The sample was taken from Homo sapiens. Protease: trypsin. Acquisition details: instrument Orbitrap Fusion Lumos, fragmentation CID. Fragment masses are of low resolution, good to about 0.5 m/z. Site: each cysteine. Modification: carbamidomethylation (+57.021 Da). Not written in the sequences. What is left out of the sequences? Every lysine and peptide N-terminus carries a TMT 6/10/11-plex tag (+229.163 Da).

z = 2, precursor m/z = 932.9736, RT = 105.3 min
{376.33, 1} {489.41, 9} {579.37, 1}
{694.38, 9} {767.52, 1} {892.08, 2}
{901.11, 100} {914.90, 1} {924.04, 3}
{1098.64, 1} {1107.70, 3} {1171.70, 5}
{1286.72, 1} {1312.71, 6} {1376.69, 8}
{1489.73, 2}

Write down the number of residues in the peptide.
Residue count: 12.

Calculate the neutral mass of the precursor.
The value is 1863.933 Da, the product of (m/z − 1.00728) and 2.

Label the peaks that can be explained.
489.41: y2
694.38: b4
1376.69: b10
1171.70: y8
924.04: p-18(2+)
1489.73: b11
579.37: b3
376.33: y1
1286.72: y9
1098.64: b8
767.52: y4

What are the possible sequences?
YGEDSGLM(+15.99)YDLK (99%)